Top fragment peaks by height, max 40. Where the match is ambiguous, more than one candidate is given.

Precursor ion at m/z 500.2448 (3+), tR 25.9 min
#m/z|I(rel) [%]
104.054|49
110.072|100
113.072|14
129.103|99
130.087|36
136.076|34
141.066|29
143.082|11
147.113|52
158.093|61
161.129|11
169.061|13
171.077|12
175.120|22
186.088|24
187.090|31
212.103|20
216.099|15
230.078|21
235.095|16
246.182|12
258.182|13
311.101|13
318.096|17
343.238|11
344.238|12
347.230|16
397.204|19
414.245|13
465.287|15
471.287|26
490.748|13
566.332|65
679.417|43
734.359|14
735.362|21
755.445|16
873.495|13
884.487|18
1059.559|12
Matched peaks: 110.072 = imm. H, 129.103 = y1-H2O, 130.087 = y1-NH3, 147.113 = y1, 158.093 = a2, 169.061 = b2-NH3, 186.088 = b2, 246.182 = y2, 347.230 = y3, 755.445 = y7, 884.487 = y8
Rank 1: NADNAEEASHLTVK
Confidence: very likely
Close rivals: n/a
Mods: none
From protein: Methyl-accepting chemotaxis protein-like protein (mcp, Q1PXN8)
Location: 315-328
Taxon: Kuenenia stuttgartiensis
Measured neutral mass: 1497.713 Da
Residues whose order the peaks leave open: N1-A2, D3-E6, A8-L11

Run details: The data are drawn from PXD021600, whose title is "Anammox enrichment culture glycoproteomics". Organisms in this study: Candidatus Kuenenia stuttgartensis and Candidatus Brocadia sapporoensis. Sample details: material: enrichment culture biomass. The protein sample was treated with trypsin for digestion. Instrument used: Q Exactive. Fragmentation used: HCD.